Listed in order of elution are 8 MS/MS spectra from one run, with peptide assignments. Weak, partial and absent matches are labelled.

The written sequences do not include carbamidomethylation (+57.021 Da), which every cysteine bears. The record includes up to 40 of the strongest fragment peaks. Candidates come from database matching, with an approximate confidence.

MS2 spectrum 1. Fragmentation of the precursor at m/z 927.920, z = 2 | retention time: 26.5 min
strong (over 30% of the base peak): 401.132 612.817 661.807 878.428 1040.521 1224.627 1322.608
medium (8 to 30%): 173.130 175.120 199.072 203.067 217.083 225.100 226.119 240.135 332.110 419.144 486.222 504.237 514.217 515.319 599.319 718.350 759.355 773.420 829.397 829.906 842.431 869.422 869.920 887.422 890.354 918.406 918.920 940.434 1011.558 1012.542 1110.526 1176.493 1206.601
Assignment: SDESLPDGLS(ph)PKDSAQK via the M+1 peak (good, 90%)
Assigned peaks:
y7: 773.42
y10: 1110.53
y12: 1322.61
y12++: 661.81
y13++: 718.35
b2: 203.07
b3: 332.11
b4: 419.14
y10-H3PO4: 1012.54
y12-H3PO4: 1224.63
y12-H3PO4++: 612.82
b4-H2O: 401.13
b5-H2O: 514.22
p-H3PO4++: 878.43
p-H2O++: 918.41
int ES-H2O: 199.07
int ES: 217.08

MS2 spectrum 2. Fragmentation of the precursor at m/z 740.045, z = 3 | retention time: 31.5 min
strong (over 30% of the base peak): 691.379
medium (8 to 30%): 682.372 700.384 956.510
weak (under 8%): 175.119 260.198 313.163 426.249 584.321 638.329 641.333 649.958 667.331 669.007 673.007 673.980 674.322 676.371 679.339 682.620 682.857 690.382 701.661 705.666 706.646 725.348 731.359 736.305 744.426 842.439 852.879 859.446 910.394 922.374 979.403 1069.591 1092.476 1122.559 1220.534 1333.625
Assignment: AASVQPATASKS(ph)PVPSQQASPK via the M+1 peak (tentative, 40%)
Assigned peaks:
y8: 842.44
y12: 1333.63
y12++: 667.33
y6-NH3: 641.33
b14-H2O++: 679.34
b18-H3PO4++: 859.45

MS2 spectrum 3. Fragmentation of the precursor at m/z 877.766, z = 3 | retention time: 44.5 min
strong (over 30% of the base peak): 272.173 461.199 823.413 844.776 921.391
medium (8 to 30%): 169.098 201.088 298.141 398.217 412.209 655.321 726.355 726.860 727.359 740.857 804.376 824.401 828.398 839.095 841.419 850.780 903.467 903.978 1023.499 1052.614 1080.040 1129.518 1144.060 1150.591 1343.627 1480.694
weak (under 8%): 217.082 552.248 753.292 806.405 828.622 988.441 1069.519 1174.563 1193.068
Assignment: ALCAEADRLQQSHPLS(ph)ASQIQVK via the M+1 peak (speculative, 35%); ALCAEADRLQQSHPLSAS(ph)QIQVK via the M+1 peak (speculative, 25%)
The site of the modification is ambiguous.
Assigned peaks under the best match:
y10: 1150.59
b12: 1343.63
b13: 1480.69
b13++: 740.86
b21++: 1193.07
y10-H3PO4: 1052.61
b19-H3PO4++: 1023.50
b20-H3PO4++: 1080.04
b21-H3PO4++: 1144.06
p-H3PO4+++: 844.78

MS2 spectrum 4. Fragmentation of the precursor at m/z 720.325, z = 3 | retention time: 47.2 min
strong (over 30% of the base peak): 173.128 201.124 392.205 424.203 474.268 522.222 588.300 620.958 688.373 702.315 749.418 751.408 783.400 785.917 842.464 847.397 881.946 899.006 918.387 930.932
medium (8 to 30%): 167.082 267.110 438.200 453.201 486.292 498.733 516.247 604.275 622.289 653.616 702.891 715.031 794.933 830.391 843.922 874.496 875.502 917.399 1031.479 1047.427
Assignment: LSPAKS(ph)PSLS(ph)PSPPS(ph)PIEK (speculative, 30%); LSPAKS(ph)PS(ph)LSPSPPS(ph)PIEK (speculative, 20%); LSPAKSPS(ph)LS(ph)PSPPS(ph)PIEK (speculative, 5%)
The site of the modification is ambiguous.
Assigned peaks under the best match:
y4: 486.29
y7: 847.40
y7++: 424.20
y9: 1031.48
y9++: 516.25
y17+++: 653.62
b2: 201.12
y7-H3PO4: 749.42
y8-NH3: 917.40
y17-H3PO4++: 930.93
a2: 173.13

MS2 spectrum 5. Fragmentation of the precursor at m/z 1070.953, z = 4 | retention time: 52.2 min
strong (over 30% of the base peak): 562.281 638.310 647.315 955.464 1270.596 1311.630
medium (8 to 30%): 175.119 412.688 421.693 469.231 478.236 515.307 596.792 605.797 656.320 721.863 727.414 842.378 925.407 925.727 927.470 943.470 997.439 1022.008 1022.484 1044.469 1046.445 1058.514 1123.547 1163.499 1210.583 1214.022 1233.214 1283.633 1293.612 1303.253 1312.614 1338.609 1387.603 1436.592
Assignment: not identified

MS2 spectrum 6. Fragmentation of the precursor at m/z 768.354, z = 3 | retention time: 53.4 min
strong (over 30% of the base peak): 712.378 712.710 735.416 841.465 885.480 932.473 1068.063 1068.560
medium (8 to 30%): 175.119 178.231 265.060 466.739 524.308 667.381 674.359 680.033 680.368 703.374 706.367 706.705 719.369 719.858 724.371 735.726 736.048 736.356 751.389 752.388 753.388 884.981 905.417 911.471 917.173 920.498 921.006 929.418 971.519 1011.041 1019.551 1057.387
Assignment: KAQS(ph)AACMEISLPVTTEETR via the M+1 peak (speculative, 35%)
Assigned peaks:
y1: 175.12
y6: 736.36
y8: 932.47
y8++: 466.74
y13++: 753.39
b9: 1057.39

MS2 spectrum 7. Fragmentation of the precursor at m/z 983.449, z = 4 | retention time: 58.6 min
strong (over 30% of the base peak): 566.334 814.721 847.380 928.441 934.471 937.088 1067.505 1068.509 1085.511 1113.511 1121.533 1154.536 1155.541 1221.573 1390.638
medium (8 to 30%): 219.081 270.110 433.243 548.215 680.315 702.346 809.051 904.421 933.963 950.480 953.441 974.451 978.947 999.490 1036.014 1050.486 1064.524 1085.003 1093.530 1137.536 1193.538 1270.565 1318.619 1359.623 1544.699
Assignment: FEDYLREPAPGDPGCGPEELRPPSPAS(ph)PEGPDTGQK via the M+1 peak (fair, 75%); FEDYLREPAPGDPGCGPEELRPPS(ph)PASPEGPDTGQK via the M+1 peak (speculative, 15%)
The site of the modification is ambiguous.
Assigned peaks under the best match:
y4: 433.24
y7: 702.35
y9: 928.44
y20++: 1085.00
y21++: 1113.51
y24++: 1270.57
y24+++: 847.38
y27+++: 937.09
b7: 953.44
b8: 1050.49
b9: 1121.53
b12: 1390.64
b14: 1544.70
b21++: 1193.54
y11-H3PO4: 1068.51
y20-H3PO4++: 1036.01
y21-H3PO4++: 1064.52
y24-H3PO4++: 1221.57
a9: 1093.53
int PGD: 270.11
y20++ isotope: 1085.51

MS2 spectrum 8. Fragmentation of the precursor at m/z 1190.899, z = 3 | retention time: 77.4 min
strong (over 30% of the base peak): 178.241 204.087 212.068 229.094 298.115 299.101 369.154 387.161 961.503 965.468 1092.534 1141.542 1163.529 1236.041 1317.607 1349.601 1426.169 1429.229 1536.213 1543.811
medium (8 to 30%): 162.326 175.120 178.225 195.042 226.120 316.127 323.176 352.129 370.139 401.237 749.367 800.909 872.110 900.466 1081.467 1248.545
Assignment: NNSAIDSGINLTTDTSKSATSSSPGS(ph)PIHSLETSL via the M+1 peak (speculative, 25%); NNSAIDSGINLTTDTSKSATSSSPGSPIHSLET(ph)SL via the M+1 peak (speculative, 10%); NNSAIDSGINLTTDTSKSATSSSPGSPIHS(ph)LETSL via the M+1 peak (speculative, 10%); NNSAIDSGINLTTDTSKSATSSSPGSPIHSLETS(ph)L via the M+1 peak (speculative, 10%)
The site of the modification is ambiguous.
Assigned peaks under the best match:
y10: 1163.53
y12: 1317.61
y24++: 1236.04
y26++: 1349.60
b2: 229.09
b3: 316.13
b4: 387.16
y28-NH3++: 1426.17
y29-H3PO4++: 1429.23
b2-NH3: 212.07
b3-H2O: 298.12
b3-NH3: 299.10
b4-H2O: 369.15
b4-NH3: 370.14

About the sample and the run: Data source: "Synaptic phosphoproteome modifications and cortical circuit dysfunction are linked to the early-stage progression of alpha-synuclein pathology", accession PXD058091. Sampled organism(s): Mus musculus. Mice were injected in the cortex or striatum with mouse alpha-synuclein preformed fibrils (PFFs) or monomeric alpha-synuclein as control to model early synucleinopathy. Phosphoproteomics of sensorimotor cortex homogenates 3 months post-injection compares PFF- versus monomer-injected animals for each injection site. Sample details: strain: C57; material: sensorimotor cortex homogenate; treatment: alpha-synuclein preformed fibrils; time: 3 months post-injection; extract: phosphopeptide enrichment (PolyMAC). Digestion protease: trypsin. Setup: Orbitrap Fusion Lumos, HCD.